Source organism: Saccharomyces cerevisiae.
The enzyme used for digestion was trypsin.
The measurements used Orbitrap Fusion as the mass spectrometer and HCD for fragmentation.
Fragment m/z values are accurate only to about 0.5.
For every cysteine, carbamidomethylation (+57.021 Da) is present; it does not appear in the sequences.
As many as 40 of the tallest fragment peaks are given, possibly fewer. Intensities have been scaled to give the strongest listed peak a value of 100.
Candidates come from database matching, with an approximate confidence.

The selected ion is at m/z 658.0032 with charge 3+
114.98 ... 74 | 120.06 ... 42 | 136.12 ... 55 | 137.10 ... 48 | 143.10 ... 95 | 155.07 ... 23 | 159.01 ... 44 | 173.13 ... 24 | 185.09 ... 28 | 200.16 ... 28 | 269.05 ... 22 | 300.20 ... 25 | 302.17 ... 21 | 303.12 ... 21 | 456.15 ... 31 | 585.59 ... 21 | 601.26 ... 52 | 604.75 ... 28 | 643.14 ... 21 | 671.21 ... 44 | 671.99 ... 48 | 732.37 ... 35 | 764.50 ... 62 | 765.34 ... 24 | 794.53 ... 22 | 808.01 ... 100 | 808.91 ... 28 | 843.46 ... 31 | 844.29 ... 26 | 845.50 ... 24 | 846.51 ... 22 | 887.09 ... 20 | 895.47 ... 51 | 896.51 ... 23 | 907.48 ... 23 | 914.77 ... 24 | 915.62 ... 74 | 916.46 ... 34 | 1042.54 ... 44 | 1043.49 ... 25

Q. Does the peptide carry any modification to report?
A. Yes - a heavy SILAC label on K14 and a heavy SILAC label on K19.

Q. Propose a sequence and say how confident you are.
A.
- AAGSASWGELFTGK(+8)PAMFK(+8) [99%]

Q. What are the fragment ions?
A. a2 114.98 | Imm-F 120.06 | b2 143.10 | y1 155.07 | Imm-W 159.01 | b3 200.16 | b4-H2O 269.05 | y2 302.17 | y5 601.26 | y11++ 643.14 | y12++ 671.21 | y13++ 764.50 | y7 794.53 | y14++ 808.01 | y15++ 843.46 | y16++ 887.09 | y8 895.47 | y8 M+1 896.51 | y17++ 915.62 | y9 1042.54 | y9 M+1 1043.49